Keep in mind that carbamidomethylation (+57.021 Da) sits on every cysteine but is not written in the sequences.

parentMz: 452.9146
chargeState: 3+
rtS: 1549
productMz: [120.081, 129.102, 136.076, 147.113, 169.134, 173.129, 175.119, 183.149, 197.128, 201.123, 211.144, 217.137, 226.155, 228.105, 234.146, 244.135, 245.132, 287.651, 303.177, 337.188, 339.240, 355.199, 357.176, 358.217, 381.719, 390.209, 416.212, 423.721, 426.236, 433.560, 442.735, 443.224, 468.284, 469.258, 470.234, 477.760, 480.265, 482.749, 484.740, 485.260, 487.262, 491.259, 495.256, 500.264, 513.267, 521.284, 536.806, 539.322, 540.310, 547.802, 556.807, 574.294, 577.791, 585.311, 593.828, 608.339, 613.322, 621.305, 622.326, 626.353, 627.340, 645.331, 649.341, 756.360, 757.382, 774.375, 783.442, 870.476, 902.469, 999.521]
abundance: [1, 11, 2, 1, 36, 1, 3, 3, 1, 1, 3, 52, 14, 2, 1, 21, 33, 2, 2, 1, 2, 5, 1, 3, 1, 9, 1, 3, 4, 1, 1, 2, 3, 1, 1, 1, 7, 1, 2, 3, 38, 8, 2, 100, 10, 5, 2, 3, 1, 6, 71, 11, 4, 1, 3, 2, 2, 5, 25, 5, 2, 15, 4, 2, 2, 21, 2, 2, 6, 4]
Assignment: LMLPKEASPSQR (confident)
Mods: none; Calculated mass: 1355.7231 Da; Residues the ladder does not order: none
Marked peaks: 500.264 -> y9²⁺, 556.807 -> y10²⁺, 217.137 -> a2, 487.262 -> y4, 245.132 -> b2, 622.326 -> y11²⁺, 244.135 -> y4²⁺, 774.375 -> y7, 645.331 -> y6, 226.155 -> internal-PK, 574.294 -> y5, 513.267 -> internal-PKEAS, 390.209 -> y3, 491.259 -> y9-H2O²⁺, 902.469 -> y8, 547.802 -> y10-H2O²⁺, 355.199 -> internal-PKE, 999.521 -> y9, 426.236 -> internal-PKEA, 175.119 -> y1, 211.144 -> internal-LP, 183.149 -> internal-LP-CO, 468.284 -> internal-LPKE, 358.217 -> b3, 339.240 -> internal-LPK, 613.322 -> y11-H2O²⁺, 783.442 -> b7, 443.224 -> y8-NH3²⁺, 870.476 -> b8, 287.651 -> y5²⁺, 756.360 -> y7-H2O, 303.177 -> y2, 470.234 -> y4-NH3, 416.212 -> internal-KEAS, 442.735 -> y8-H2O²⁺, 337.188 -> internal-PKE-H2O

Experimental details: Recorded for this sample: run type: standard. Frag. method: HCD. Origin: chemical peptide synthesis.